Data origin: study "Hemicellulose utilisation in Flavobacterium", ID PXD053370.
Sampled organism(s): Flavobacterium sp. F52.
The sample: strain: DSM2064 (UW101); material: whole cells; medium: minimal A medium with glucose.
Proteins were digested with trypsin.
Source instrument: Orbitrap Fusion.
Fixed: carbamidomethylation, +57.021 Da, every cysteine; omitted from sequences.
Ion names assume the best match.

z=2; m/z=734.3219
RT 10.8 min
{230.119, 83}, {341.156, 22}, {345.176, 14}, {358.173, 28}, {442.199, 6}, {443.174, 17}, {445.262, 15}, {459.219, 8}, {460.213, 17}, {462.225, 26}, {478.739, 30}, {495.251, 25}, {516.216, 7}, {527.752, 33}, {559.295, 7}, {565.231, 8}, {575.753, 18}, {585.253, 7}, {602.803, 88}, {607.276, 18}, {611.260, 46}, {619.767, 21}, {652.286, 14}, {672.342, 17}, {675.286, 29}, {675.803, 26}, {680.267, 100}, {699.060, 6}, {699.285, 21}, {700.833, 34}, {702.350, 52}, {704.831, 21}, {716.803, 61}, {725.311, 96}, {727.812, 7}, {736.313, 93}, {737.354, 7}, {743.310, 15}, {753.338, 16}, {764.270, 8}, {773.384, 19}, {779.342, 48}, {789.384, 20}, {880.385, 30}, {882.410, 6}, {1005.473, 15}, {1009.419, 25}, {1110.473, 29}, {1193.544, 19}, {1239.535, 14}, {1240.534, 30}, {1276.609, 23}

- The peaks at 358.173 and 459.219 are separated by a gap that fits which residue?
  The distance between the peaks is 101.046, which fits the residue mass of threonine (T), 101.048.

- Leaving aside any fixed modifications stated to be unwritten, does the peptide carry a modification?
  None.

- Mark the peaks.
  y3-H2O 345.176, b3 358.173, b4-NH3 442.199, b4 459.219, y4-H2O 460.213, y11-NH3^2 611.260, y11^2 619.767, y12-NH3^2 675.286, y6 680.267, parent-H2O^2 725.311, y7 779.342, y8 880.385, y9 1009.419, y10 1110.473

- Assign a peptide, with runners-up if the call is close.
  - TQQTETVDSDSEK | confident

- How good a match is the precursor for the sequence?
  The computed m/z is 734.3259; the error is therefore -5.5 ppm.